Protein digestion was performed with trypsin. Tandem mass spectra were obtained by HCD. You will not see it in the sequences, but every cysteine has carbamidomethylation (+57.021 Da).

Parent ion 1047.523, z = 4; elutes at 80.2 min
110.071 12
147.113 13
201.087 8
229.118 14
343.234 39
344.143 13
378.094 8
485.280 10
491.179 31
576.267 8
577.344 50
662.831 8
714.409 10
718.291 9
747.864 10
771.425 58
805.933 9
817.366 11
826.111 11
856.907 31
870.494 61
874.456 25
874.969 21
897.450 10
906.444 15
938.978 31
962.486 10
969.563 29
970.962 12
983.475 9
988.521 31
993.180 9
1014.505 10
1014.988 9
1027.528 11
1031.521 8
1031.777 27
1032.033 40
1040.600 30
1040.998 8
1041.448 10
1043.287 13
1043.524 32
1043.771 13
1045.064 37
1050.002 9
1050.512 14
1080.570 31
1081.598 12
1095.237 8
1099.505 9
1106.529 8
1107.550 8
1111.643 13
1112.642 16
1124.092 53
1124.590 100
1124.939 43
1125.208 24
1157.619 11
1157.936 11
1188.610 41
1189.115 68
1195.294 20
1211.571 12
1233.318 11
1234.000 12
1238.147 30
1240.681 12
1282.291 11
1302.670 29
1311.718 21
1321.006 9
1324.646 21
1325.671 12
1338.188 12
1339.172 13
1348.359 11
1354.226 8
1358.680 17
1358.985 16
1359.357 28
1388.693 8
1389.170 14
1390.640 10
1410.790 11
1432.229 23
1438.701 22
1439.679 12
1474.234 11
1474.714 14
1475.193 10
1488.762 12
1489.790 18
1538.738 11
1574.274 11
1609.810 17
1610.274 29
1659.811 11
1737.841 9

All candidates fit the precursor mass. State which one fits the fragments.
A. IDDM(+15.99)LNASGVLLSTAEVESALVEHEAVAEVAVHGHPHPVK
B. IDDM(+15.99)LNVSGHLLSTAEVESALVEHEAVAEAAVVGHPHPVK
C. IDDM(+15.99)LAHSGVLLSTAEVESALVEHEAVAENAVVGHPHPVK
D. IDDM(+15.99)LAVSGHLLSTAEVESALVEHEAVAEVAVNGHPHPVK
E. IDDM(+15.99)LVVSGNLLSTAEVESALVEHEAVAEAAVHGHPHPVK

B, which is IDDM(+15.99)LNVSGHLLSTAEVESALVEHEAVAEAAVVGHPHPVK.

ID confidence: strong
Labelled peaks:
1124.590  y22++ M+1
1189.115  y23++ M+1
870.494  y8
771.425  y7
1124.092  y22++
577.344  y5
1188.610  y23++
343.234  y3
1045.064  y20++
491.179  b4
1080.570  y21++
856.907  b16++
988.521  y19++
938.978  y18++
1238.147  y24++
1040.600  y10
969.563  y9
1302.670  y25++
874.456  y17++
1432.229  y28++
1438.701  b27++
1311.718  y13
1324.646  b12
1195.294  y35+++
1358.680  y39+++
1112.642  y11 M+1
906.444  b17++
1389.170  b26++
1050.512  b20++ M+1
229.118  b2
1043.287  precursor-NH3++++
147.113  y1
344.143  b3
1111.643  y11
970.962  b18++
1338.188  y26++
110.071  imm(H)
1211.571  b11
1240.681  y12
1488.762  y29++
1574.274  b30++
1282.291  b37+++
1474.234  b28++
817.366  b7
1538.738  b29++
1410.790  y14
747.864  b14-H2O++
897.450  b17-H2O++
714.409  y6
485.280  y9++
1050.002  b20++
805.933  y16++
662.831  b12++
378.094  DDM(+15.99) internal
201.087  AE internal
1040.998  b20-H2O++
1106.529  b21++
1095.237  y32+++
1388.693  y27++